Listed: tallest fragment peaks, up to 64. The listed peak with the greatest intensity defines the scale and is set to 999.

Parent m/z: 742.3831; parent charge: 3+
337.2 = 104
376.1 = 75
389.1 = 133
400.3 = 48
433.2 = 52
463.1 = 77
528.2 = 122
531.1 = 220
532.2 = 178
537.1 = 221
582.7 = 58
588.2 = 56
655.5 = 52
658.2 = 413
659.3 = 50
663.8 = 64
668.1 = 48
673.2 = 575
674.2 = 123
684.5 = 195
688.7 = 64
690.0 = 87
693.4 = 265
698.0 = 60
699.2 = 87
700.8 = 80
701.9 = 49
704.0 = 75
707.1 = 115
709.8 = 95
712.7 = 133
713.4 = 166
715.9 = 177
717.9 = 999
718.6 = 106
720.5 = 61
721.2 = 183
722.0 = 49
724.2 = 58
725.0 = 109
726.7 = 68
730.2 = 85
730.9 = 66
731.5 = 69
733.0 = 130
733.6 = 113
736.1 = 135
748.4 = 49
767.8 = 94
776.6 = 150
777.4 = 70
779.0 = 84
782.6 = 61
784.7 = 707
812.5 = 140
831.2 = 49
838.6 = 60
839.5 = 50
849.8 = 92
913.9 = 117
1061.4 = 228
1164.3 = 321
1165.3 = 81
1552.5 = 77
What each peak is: y1 = 376.1; y2 = 463.1; y4 = 673.2; y4(2+) = 337.2; y7 = 1061.4; y7(2+) = 531.1; y8(2+) = 709.8; y13(3+) = 684.5; b7 = 1164.3; b7(2+) = 582.7; b9(2+) = 712.7; b10 = 1552.5; b10(2+) = 776.6; y8-H2O(2+) = 700.8; b10-H2O(2+) = 767.8; a6 = 779.0; y4 13C = 674.2; b7 13C = 1165.3
Match: [Acetyl]-MEQTDC[Carbamidomethyl]K[TMT6plex]PYQPLSK[TMT6plex] (confidence 95%)
Modified residues: acetylation on the N-terminus, carbamidomethylation on C6, a TMT 6/10/11-plex tag on K7 and a TMT 6/10/11-plex tag on K14; Elemental formula: C91[13C]8H159N21[15N]2O30S2; Protein match: Teneurin-1 (Tenm1, Q9WTS4); Order not shown by the fragments: E2-C6, P8-Y9, P11-L12

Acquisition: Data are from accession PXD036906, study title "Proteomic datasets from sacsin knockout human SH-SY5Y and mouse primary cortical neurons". This one is from Mus musculus. Digestion was done with trypsin. Precursors were fragmented using CID. Fragment m/z values are accurate only to about 0.5.